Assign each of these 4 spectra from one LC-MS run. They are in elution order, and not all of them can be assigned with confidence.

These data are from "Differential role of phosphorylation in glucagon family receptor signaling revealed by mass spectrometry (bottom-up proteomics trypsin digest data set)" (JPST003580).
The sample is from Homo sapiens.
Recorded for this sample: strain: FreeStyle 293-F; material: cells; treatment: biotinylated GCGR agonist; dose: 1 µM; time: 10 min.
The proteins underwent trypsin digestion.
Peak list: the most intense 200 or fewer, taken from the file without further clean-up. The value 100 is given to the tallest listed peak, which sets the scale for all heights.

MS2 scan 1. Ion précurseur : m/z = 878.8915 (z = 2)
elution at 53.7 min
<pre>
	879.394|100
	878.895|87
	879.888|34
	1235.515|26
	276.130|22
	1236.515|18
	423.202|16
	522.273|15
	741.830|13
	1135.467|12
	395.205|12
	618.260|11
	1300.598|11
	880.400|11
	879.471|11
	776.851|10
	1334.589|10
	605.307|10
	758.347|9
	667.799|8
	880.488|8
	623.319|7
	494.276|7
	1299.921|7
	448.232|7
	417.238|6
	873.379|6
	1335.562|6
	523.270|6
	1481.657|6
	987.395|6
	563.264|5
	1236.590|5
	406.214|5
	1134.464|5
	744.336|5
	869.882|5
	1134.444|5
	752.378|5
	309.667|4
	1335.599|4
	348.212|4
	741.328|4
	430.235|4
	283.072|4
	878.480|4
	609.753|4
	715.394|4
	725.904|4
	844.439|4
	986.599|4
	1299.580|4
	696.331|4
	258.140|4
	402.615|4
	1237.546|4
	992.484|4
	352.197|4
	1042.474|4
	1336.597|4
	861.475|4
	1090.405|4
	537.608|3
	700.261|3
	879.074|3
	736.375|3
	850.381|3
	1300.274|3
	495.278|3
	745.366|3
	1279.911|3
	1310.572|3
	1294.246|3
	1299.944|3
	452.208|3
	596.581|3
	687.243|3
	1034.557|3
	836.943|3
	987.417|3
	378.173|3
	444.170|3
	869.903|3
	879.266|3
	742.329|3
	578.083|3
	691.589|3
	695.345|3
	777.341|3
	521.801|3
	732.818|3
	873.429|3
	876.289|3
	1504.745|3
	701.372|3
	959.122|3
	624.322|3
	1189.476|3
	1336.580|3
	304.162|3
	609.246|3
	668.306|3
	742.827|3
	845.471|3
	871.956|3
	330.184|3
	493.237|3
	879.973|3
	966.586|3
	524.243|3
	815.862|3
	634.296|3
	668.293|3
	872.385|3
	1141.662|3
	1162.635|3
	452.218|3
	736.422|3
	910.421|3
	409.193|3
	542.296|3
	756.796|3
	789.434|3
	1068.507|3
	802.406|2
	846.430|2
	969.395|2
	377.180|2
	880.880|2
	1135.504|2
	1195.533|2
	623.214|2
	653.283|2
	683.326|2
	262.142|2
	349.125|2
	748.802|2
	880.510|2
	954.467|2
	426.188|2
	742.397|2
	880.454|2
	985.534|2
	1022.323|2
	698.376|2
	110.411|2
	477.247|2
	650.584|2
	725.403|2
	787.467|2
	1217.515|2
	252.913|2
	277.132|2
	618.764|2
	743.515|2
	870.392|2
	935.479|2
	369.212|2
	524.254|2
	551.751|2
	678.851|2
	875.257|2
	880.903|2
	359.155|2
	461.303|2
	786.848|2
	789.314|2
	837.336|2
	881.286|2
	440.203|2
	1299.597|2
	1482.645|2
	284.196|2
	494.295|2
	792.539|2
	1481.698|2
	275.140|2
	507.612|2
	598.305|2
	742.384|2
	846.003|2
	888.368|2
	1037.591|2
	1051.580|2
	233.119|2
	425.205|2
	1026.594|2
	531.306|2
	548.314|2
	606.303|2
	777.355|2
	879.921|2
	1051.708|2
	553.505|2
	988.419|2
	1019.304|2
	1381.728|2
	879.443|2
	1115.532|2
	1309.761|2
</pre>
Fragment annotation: 262.142 -> y2 +DK, 448.232 -> y4 +SV, 563.264 -> y5 +D, 872.385 -> y7 +DH(cam), 987.395 -> y8 +D, 1134.464 -> y9 +F, 1235.515 -> y10 +T, 618.260 -> y10^2+, 1334.589 -> y11 +V, 667.799 -> y11^2+, 1481.657 -> y12 +F, 741.328 -> y12^2+, 776.851 -> y13^2+ +A, 850.381 -> y14^2+ +F, 276.130 -> b3 +GFA, 423.202 -> b4 +F, 522.273 -> b5 +V, 623.319 -> b6 +T, 430.235 -> y4-18, 969.395 -> y8-18, 1217.515 -> y10-18, 609.246 -> y10-18^2+, 609.753 -> y10-17^2+, 732.818 -> y12-17^2+, 605.307 -> b6-18, 752.378 -> b7-18, 395.205 -> a4, 494.276 -> a5, 869.882 -> precursor-18^2+, 878.895 -> precursor^2+, 277.132 -> b3 M+1, 495.278 -> a5 M+1, 618.764 -> y10^2+ M+1, 624.322 -> b6 M+1, 668.306 -> y11^2+ M+1, 777.355 -> y13^2+ M+1, 870.392 -> precursor-18^2+ M+1, 879.394 -> precursor^2+ M+1, 879.888 -> precursor^2+ M+2, 1236.515 -> y10 M+1, 1335.599 -> y11 M+1, 1336.597 -> y11 M+2
Hits:
1. GFAFVTFDDH(cam)DSVDK 60%
2. GFAFVTFDD(cam)HDSVDK 10%
3. other 30%
Precursor neutral mass: 1755.768 Da

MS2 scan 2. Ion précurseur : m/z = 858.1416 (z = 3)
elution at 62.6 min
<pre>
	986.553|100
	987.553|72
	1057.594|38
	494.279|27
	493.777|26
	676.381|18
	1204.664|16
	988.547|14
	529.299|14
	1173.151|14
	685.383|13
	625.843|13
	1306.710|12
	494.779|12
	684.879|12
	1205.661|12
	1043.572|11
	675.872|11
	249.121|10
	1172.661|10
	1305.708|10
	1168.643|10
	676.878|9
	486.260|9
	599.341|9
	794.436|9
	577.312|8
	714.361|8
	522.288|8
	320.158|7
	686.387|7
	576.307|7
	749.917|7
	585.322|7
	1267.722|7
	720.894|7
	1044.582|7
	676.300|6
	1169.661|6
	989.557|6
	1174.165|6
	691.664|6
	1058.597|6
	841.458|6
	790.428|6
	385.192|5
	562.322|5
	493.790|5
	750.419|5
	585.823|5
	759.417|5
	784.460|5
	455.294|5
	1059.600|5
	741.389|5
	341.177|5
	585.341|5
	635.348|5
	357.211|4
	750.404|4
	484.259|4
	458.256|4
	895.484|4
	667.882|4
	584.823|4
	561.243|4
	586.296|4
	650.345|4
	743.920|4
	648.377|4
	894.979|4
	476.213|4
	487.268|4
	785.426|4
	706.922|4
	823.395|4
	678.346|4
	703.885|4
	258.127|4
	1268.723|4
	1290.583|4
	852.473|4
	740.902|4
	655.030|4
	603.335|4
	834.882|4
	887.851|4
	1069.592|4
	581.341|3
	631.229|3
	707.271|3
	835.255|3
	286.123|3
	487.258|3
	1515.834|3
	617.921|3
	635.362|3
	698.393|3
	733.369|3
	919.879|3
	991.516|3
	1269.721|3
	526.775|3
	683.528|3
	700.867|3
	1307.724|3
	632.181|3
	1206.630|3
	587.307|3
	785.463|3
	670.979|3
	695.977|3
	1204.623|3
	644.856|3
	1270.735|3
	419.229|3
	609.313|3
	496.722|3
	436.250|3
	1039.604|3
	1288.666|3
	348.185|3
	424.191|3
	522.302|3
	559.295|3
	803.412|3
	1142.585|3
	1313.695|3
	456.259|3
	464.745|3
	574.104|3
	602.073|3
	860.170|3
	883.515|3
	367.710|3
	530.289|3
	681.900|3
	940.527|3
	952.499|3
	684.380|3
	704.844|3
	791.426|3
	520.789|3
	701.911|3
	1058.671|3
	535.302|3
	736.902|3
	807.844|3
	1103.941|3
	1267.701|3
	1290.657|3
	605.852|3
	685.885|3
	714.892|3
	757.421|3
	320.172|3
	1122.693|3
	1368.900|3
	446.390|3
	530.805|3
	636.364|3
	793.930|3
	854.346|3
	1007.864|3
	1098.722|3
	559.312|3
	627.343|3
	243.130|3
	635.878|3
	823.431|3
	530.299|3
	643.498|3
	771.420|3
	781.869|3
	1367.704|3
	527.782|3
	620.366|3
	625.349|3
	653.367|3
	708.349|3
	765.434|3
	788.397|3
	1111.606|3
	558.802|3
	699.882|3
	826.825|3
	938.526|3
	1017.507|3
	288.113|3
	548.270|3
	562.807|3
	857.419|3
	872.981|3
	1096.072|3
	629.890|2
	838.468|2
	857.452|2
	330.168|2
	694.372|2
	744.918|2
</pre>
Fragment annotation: 577.312 -> y5, 676.381 -> y6 +V, 790.428 -> y7 +N, 986.553 -> y9 +PV, 493.777 -> y9^2+, 1057.594 -> y10 +A, 529.299 -> y10^2+, 1204.664 -> y11 +F, 1305.708 -> y12 +T, 653.367 -> y12^2+, 894.979 -> y17^2+, 1172.661 -> y22^2+, 330.168 -> b3 +VET, 486.260 -> b5 +GV, 599.341 -> b6 +L, 784.460 -> b7 +K(cam), 938.526 -> b9 +PG, 1069.592 -> b10 +M, 1168.643 -> b11 +V, 584.823 -> b11^2+, 1267.722 -> b12 +V, 684.879 -> b13^2+ +T, 1515.834 -> b14 +F, 793.930 -> b15^2+ +A, 357.211 -> y3-18, 458.256 -> y4-18, 559.312 -> y5-18, 436.250 -> y8-18^2+, 520.789 -> y10-17^2+, 1288.666 -> y12-17, 644.856 -> y12-17^2+, 694.372 -> y13-17^2+, 743.920 -> y14-17^2+, 581.341 -> b6-18, 526.775 -> b10-17^2+, 576.307 -> b11-17^2+, 625.349 -> b12-18^2+, 625.843 -> b12-17^2+, 675.872 -> b13-18^2+, 749.917 -> b14-17^2+, 785.426 -> b15-17^2+, 852.473 -> precursor-17^3+, 286.123 -> PGM internal, 385.192 -> PGMV internal, 419.229 -> VTFA internal, 484.259 -> PGMVV internal, 487.268 -> b5 M+1, 494.279 -> y9^2+ M+1, 494.779 -> y9^2+ M+2, 685.383 -> b13^2+ M+1, 685.885 -> b13^2+ M+2, 750.419 -> b14-17^2+ M+1, 785.463 -> b7 M+1, 791.426 -> y7 M+1, 895.484 -> y17^2+ M+1, 987.553 -> y9 M+1, 1058.597 -> y10 M+1, 1059.600 -> y10 M+2, 1205.661 -> y11 M+1, 1268.723 -> b12 M+1, 1269.721 -> b12 M+2, 1270.735 -> b12 M+3, 1306.710 -> y12 M+1, 1307.724 -> y12 M+2
Hits:
1. VETGVLK(cam)PGMVVTFAPVNVTTEVK 75%
2. VETGVLKPGM(cam)VVTFAPVNVTTEVK 10%
3. other 15%
Precursor neutral mass: 2571.403 Da

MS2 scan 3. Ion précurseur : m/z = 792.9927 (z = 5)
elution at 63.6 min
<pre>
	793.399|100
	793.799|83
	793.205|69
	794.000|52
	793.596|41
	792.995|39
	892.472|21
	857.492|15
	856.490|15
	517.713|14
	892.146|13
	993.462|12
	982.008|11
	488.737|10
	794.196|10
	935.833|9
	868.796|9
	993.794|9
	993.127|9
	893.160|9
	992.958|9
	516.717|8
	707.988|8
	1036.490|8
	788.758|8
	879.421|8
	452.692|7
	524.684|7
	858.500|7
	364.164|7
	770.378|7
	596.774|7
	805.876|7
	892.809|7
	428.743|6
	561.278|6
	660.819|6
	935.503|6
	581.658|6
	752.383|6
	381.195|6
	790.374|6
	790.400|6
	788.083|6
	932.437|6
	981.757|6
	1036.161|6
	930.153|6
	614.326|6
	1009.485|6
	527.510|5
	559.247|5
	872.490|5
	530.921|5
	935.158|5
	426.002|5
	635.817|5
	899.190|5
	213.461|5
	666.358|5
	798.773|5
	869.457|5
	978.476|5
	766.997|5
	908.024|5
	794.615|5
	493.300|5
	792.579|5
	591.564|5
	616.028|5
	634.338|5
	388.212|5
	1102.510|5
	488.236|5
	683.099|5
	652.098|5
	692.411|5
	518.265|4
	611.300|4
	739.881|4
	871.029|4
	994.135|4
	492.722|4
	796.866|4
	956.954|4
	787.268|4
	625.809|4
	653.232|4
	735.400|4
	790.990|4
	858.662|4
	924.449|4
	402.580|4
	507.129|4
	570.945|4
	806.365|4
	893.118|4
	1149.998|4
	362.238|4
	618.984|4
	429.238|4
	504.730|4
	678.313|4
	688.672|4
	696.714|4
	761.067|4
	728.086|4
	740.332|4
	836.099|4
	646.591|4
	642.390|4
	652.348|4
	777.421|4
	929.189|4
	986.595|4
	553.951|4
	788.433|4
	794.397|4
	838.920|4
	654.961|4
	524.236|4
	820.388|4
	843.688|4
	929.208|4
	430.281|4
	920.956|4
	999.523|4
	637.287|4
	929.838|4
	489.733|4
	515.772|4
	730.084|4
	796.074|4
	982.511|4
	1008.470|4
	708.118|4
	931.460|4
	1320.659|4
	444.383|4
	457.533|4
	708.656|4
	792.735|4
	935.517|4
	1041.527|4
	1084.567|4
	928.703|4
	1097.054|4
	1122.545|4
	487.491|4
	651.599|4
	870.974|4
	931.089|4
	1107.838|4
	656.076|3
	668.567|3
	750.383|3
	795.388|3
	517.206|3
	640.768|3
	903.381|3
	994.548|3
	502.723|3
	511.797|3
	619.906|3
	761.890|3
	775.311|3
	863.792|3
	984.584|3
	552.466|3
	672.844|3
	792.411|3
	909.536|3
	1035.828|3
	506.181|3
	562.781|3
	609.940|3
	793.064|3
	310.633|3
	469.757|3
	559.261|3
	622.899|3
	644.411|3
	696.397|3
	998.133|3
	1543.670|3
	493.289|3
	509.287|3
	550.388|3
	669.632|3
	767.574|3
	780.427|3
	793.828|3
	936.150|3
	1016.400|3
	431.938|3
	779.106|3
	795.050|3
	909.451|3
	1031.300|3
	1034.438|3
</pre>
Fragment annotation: none
Hits: unassigned
Precursor neutral mass: 3959.927 Da

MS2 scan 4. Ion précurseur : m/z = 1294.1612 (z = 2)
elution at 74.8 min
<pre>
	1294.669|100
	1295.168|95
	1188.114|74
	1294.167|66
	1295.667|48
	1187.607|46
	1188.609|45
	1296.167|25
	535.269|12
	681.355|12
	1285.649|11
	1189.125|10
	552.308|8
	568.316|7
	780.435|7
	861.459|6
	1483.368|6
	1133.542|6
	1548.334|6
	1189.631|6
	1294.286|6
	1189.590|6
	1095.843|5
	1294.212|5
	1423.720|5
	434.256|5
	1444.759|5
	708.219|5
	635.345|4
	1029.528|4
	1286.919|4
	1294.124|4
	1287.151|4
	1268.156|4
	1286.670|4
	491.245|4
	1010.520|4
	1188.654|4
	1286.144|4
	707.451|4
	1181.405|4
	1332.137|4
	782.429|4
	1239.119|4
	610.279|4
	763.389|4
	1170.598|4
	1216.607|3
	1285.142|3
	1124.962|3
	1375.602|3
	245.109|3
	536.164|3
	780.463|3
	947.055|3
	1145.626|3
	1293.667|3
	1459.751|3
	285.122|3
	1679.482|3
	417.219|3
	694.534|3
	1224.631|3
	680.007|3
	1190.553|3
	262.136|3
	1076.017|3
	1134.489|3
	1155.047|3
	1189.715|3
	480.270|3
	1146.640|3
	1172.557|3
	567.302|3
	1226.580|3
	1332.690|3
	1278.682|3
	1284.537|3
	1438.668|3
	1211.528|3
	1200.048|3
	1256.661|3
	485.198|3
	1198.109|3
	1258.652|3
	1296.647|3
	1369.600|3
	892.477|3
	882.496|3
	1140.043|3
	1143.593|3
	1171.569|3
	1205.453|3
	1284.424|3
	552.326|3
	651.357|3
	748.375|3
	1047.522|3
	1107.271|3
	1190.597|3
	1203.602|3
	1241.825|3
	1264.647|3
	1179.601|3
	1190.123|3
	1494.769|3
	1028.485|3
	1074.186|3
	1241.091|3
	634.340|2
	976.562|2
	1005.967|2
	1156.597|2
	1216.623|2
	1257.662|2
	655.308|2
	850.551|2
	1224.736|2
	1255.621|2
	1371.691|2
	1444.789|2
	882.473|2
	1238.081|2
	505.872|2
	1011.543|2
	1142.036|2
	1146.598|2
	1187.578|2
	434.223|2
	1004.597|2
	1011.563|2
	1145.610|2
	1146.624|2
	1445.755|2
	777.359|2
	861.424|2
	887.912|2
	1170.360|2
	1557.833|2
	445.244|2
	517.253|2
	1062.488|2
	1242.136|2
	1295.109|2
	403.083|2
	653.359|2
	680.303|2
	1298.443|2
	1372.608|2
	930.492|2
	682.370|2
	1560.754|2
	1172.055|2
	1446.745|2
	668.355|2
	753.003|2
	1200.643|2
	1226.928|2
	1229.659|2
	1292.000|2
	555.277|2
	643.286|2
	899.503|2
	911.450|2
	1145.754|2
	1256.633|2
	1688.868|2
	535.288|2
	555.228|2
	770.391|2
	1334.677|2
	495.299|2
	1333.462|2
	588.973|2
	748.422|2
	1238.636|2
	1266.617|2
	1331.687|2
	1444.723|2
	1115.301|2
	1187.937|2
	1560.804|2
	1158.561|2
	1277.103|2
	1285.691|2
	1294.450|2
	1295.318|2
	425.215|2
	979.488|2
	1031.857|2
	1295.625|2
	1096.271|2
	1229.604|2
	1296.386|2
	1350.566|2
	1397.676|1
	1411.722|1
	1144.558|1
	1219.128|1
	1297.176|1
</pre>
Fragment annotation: 262.136 -> y2 +DK, 434.223 -> y4 +AT, 535.269 -> y5 +T, 634.340 -> y6 +V, 748.375 -> y7 +N, 861.459 -> y8 +L, 1145.626 -> y11 +NGI, 1331.687 -> y13 +DA, 1444.759 -> y14 +I, 1187.607 -> y22^2+, 552.308 -> b5, 681.355 -> b6 +E, 780.435 -> b7 +V, 1256.661 -> b11, 1371.691 -> b12 +D, 245.109 -> y2-17, 517.253 -> y5-18, 1688.868 -> y16-18, 535.288 -> b5-17, 763.389 -> b7-17, 1010.520 -> b9-18, 1238.636 -> b11-18, 653.359 -> a6, 1285.142 -> precursor-18^2+, 1285.649 -> precursor-17^2+, 1294.167 -> precursor^2+, 668.355 -> PQIEVT internal, 1146.624 -> y11 M+1, 1188.114 -> y22^2+ M+1, 1188.609 -> y22^2+ M+2, 1257.662 -> b11 M+1, 1286.144 -> precursor-17^2+ M+1, 1445.755 -> y14 M+1
Hits:
1. (cam)-GVPQIEVTFDIDANGILNVTATDK 75%
2. other 25%
Precursor neutral mass: 2586.308 Da